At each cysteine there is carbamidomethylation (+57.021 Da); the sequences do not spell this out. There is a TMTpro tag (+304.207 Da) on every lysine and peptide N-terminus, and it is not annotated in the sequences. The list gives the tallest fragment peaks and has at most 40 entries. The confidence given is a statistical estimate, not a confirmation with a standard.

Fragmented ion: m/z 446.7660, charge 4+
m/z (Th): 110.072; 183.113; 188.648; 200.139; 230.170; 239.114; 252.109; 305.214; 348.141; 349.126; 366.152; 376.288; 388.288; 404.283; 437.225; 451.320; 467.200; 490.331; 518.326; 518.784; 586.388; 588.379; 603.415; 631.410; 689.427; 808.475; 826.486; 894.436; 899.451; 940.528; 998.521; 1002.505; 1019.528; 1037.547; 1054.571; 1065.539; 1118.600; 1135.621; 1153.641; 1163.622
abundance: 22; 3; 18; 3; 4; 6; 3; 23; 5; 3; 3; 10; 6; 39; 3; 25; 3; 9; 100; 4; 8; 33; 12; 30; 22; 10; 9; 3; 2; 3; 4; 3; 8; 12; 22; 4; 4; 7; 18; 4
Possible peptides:
1. VNIVNNHTHK (firm, 99%)
Formula: C66[13C]14H132N20[15N]4O21 | Calculated mass: 1783.0350 Da | Precursor error: -0.1 ppm | Bonds covered: 9 of 9 | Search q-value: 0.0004 | Protein: Polymerase delta-interacting protein 3 isoform X1 (POLDIP3, A0A9F2WC30) | Species: Python bivittatus | Order not fixed by the main ion series: none
Peaks accounted for: 518.326: b2, 404.283: b1, 588.379: y2, 631.410: b3, 451.320: y1, 305.214: tag ion, 1054.571: y6, 110.072: immonium H, 689.427: y3, 1153.641: y7, 603.415: a3, 1037.547: y6-NH3, 808.475: y4-H2O, 376.288: a1, 826.486: y4, 490.331: a2, 1135.621: y7-H2O, 239.114: int HT, 518.784: y6-H2O^2, 366.152: int NNH, 467.200: int NNHT, 940.528: y5, 252.109: int NH

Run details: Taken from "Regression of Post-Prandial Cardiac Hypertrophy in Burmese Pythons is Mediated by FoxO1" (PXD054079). The sample was sourced from Python bivittatus. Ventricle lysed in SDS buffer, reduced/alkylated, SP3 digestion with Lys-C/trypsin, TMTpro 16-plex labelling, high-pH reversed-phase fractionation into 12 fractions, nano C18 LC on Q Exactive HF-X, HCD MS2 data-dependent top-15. Recorded for this sample: material: heart ventricle tissue; mixed: pooled feeding timepoints (TMT multiplex). Proteins were subjected to digestion with trypsin. Data were collected on Q Exactive HF-X. These are deconvoluted peaks, so an ion of higher charge, the precursor included, can appear at its 1+ m/z.